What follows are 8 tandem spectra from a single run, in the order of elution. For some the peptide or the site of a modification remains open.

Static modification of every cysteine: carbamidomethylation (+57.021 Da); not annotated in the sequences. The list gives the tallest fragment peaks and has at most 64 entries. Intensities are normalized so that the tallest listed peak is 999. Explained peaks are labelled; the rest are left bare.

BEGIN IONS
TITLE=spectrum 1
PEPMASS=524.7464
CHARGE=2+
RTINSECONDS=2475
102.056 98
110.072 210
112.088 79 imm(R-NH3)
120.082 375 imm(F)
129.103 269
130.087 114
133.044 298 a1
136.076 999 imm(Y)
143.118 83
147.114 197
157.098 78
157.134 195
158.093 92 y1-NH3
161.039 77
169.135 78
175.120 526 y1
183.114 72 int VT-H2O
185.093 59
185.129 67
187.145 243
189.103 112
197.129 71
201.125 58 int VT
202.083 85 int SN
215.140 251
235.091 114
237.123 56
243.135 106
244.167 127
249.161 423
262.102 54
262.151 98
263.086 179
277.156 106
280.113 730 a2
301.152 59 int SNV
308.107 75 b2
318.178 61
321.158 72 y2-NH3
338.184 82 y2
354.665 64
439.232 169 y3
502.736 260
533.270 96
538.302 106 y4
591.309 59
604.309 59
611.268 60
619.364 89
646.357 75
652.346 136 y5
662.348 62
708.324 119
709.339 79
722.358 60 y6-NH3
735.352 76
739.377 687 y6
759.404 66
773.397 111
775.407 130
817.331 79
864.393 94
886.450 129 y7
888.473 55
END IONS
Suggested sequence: CFSNVTYR isolated at M+2
Conf.: 99%
Theoretical neutral mass: 1045.4651 Da
Explained intensity: 49%
Bond coverage: 7 of 7
Neutral mass: 1047.478 Da (M+2 peak)

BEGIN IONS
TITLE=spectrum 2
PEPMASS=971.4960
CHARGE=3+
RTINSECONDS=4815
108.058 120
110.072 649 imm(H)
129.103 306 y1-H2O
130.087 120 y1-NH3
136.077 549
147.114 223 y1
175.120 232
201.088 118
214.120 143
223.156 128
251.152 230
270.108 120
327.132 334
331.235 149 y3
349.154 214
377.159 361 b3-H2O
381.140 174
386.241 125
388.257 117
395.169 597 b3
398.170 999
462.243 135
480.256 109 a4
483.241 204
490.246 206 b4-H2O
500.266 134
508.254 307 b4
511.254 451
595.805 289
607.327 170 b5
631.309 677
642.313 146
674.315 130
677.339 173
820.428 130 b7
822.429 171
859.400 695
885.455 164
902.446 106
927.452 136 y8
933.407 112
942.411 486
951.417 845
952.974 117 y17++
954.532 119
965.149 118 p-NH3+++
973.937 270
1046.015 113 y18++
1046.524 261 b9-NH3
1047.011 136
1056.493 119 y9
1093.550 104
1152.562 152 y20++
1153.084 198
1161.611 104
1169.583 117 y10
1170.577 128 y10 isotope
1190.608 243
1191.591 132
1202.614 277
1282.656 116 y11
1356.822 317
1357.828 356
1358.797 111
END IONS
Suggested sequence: EQHLVNVWGVQNSHLIEEHNSELAK isolated at M+2
Conf.: 90%
Theoretical neutral mass: 2909.4420 Da
Explained intensity: 30%
Bond coverage: 11 of 24
Neutral mass: 2911.466 Da (M+2 peak)

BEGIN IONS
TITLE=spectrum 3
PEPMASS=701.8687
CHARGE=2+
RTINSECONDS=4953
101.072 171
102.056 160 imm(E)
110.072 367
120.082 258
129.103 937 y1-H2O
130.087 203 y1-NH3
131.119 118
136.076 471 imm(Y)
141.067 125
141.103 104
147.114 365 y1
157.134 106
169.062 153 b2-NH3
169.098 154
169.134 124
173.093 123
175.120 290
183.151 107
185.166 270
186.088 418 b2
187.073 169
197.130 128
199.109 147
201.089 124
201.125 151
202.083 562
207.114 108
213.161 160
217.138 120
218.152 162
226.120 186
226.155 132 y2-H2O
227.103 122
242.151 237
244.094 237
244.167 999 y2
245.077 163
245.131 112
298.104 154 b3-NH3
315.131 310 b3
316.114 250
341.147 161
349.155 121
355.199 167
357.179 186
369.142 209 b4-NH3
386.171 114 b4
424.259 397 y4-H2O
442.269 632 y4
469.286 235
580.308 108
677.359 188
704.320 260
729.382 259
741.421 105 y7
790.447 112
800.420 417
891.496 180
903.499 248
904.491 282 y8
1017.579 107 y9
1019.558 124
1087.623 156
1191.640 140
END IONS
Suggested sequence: ANEAIYN(+0.98)AIPTPK
Conf.: 95%
Theoretical neutral mass: 1401.7140 Da
Mass error: +6.3 ppm
Explained intensity: 42%
Bond coverage: 8 of 12
Neutral mass: 1401.723 Da

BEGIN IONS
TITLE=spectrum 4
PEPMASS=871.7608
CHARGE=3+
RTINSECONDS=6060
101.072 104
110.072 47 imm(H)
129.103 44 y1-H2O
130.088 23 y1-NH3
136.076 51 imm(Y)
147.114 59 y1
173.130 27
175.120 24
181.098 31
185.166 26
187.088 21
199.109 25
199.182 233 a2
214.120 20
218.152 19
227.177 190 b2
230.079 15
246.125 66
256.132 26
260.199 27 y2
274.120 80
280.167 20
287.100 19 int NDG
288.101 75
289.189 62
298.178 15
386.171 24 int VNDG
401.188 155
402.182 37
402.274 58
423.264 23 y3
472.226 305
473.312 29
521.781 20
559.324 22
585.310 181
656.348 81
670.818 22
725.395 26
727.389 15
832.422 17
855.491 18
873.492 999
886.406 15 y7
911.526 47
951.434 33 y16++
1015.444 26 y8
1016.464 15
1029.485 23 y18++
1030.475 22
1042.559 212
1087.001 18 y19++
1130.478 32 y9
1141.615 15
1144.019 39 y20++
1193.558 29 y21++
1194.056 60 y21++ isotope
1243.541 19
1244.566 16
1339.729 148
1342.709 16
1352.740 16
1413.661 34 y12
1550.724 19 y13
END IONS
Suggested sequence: ILVNDGVYSTHGLIDESCSEYIK isolated at M+1
Conf.: 99%
Theoretical neutral mass: 2611.2476 Da
Explained intensity: 25%
Bond coverage: 13 of 22
Neutral mass: 2612.261 Da (M+1 peak)

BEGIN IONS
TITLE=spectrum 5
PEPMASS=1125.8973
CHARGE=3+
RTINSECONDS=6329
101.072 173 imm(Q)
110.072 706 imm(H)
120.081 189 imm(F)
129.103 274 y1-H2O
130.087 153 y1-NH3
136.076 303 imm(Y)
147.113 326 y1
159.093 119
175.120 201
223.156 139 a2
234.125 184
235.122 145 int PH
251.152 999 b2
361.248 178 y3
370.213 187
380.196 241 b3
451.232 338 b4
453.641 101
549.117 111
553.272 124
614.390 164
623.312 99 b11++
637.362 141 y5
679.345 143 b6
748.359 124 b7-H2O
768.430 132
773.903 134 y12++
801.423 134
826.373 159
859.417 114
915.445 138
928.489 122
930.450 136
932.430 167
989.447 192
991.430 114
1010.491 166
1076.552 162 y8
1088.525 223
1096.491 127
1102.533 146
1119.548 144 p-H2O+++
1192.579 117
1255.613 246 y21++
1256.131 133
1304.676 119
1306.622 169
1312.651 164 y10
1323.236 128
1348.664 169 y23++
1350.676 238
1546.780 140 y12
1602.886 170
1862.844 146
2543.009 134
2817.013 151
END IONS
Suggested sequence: LHEALDSVHNEIGVGEQPHHVFQ(+0.98)YFETLK isolated at M+1
Conf.: 90%
Theoretical neutral mass: 3373.6368 Da
Explained intensity: 55%
Bond coverage: 12 of 28
Neutral mass: 3374.670 Da (M+1 peak)

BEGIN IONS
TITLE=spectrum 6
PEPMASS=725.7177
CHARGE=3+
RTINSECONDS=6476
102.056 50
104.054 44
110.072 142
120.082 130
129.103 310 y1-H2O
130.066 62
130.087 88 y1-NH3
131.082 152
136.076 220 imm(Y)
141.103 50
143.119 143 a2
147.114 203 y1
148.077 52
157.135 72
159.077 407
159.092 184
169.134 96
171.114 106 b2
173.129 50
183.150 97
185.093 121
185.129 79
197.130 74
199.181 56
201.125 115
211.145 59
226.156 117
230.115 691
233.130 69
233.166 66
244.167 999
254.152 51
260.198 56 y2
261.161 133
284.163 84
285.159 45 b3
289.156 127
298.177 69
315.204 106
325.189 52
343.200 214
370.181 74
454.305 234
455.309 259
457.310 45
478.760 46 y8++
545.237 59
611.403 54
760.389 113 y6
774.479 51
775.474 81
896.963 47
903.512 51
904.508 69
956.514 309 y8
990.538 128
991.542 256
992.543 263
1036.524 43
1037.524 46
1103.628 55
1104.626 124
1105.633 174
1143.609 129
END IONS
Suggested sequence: AVNSAPYGSASVIPVSYSYIK isolated at M+2
Conf.: 85%
Other possibilities: other (15%)
Theoretical neutral mass: 2172.1103 Da
Explained intensity: 19%
Bond coverage: 6 of 20
Neutral mass: 2174.131 Da (M+2 peak)

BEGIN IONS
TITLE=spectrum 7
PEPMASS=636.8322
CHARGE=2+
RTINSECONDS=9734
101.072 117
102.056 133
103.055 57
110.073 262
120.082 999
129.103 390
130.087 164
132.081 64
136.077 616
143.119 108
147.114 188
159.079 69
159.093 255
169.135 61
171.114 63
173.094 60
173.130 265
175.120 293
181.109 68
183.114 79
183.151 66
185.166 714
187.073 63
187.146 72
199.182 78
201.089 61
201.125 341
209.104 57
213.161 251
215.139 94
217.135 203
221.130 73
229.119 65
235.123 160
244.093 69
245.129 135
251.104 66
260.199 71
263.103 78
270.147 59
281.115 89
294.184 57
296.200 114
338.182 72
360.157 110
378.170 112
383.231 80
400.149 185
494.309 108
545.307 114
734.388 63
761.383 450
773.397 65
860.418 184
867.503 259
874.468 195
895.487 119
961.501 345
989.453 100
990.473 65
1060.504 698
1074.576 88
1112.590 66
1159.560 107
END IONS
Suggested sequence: unidentified
Neutral mass: 1271.650 Da

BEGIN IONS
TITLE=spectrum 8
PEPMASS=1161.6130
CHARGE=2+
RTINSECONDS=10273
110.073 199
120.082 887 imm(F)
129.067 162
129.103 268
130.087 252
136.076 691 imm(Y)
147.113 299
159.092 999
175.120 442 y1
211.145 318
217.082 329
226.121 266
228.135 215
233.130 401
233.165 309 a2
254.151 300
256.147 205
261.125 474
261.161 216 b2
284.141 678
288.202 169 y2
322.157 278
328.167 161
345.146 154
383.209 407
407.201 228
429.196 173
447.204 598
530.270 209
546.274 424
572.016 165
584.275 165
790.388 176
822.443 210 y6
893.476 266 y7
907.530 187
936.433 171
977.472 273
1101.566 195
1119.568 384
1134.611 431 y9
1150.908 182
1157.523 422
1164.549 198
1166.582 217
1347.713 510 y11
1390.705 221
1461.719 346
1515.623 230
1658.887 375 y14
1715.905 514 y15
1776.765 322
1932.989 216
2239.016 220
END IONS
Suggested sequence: LFSEQ(+0.98)GPTINVLQAYEEIIR isolated at M+1
Conf.: 65%
Other possibilities: LFSEQGPTINVLQAYEEIIR isolated at M+2 (25%)
The extra dalton could be deamidation or an isotope peak.
Neutral mass: 2321.211 Da (M+1 peak)

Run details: Sampled organism(s): Candida albicans. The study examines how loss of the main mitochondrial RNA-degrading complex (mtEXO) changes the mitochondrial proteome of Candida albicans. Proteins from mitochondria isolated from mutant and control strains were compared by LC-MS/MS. Experimental condition: material: isolated mitochondria; extract: FASP trypsin digest. The proteins underwent trypsin digestion. Spectra were recorded on LTQ Orbitrap Elite using HCD fragmentation.